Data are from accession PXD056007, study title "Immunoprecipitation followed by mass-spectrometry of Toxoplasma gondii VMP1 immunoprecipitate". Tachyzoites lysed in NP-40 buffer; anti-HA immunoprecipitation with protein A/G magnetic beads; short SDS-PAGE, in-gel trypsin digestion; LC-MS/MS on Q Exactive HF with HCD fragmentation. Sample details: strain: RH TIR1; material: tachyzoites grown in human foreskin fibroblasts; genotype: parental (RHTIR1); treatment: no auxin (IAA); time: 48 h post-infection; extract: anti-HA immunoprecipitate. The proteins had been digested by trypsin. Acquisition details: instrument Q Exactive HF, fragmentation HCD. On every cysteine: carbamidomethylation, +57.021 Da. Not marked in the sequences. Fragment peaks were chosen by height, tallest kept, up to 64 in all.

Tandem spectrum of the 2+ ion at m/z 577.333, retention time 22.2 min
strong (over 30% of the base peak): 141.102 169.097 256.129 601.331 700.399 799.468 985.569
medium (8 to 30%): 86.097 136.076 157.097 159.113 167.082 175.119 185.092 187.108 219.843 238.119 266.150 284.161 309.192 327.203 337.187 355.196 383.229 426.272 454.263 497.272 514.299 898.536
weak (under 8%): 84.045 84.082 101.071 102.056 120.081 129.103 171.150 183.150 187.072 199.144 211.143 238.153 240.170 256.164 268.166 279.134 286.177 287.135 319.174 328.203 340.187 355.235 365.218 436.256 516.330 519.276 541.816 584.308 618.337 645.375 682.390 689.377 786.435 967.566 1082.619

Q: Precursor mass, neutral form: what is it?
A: Computed: 1152.651 Da. Method: (m/z − 1.00728) × 2.

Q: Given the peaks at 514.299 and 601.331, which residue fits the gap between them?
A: Measured gap 87.032 versus residue mass 87.032: a match to serine (S).

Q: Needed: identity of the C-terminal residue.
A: Arginine (R)

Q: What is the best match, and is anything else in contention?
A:
* APSVVVSPIER: 0.99

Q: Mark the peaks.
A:
- Imm-E-H2O, 84.045
- Imm-L/I, 86.097
- Imm-E, 102.056
- a2, 141.102
- internal PS-CO, 157.097
- internal SV-CO, 159.113
- internal PS-H2O, 167.082
- b2, 169.097
- internal VV-CO, 171.150
- y1, 175.119
- internal PI-CO, 183.150
- internal PS, 185.092
- internal SV, 187.108
- internal VV, 199.144
- internal PI, 211.143
- b3-H2O, 238.119
- b3, 256.129
- internal PSV-H2O, 266.150
- internal SVV-H2O, 268.166
- internal PSV, 284.161
- internal SVV, 286.177
- y2-NH3, 287.135
- a4, 327.203
- b4-H2O, 337.187
- internal PIE, 340.187
- b4, 355.196
- internal PSVV, 383.229
- a5, 426.272
- b5-H2O, 436.256
- b5, 454.263
- y4-NH3, 497.272
- y4, 514.299
- y10++, 541.816
- y5-NH3, 584.308
- y5, 601.331
- y6-H2O, 682.390
- y6, 700.399
- y7, 799.468
- y8, 898.536
- y9-H2O, 967.566
- y9, 985.569
- y10, 1082.619